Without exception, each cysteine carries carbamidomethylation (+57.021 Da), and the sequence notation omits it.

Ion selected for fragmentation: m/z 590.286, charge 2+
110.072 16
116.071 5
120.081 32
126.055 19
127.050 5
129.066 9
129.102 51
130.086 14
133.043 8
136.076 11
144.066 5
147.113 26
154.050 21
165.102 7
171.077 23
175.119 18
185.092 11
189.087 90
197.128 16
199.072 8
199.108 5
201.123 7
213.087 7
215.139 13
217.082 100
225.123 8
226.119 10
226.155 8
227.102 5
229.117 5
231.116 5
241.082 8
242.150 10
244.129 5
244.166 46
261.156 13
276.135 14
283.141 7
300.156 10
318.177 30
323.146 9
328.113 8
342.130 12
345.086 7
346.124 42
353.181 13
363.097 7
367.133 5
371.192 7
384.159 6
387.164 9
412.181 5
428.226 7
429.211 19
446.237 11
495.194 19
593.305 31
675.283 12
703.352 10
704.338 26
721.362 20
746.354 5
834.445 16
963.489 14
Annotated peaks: 120.081 = immonium F | 129.102 = y1-H2O | 130.086 = y1-NH3 | 147.113 = y1 | 189.087 = a2 | 199.072 = b2-H2O | 217.082 = b2 | 242.150 = int IQ | 244.129 = y2-NH3 | 261.156 = y2 | 276.135 = int QF | 318.177 = y3 | 328.113 = b3-H2O | 346.124 = b3 | 353.181 = int EIQ-H2O | 371.192 = int EIQ | 428.226 = y4-H2O | 429.211 = y4-NH3 | 446.237 = y4 | 593.305 = y5 | 704.338 = y6-NH3 | 721.362 = y6 | 834.445 = y7 | 963.489 = y8
Match: SEEIQFQGNK (0.99)
Calculated mass: 1178.5568 Da
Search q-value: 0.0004
Observed mass: 1178.557 Da

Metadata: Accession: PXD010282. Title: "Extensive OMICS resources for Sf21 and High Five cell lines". Organisms in this study: Spodoptera frugiperda and Trichoplusia ni. Conditions of this sample: strain: Sf21; material: cells; extract: tryptic peptides, high pH reversed-phase prefractionated; method: MaxQuant Andromeda peak list, HCD FTMS. Digestion of the proteins employed trypsin. Fragments with a clear isotope pattern were recalculated as singly charged ions.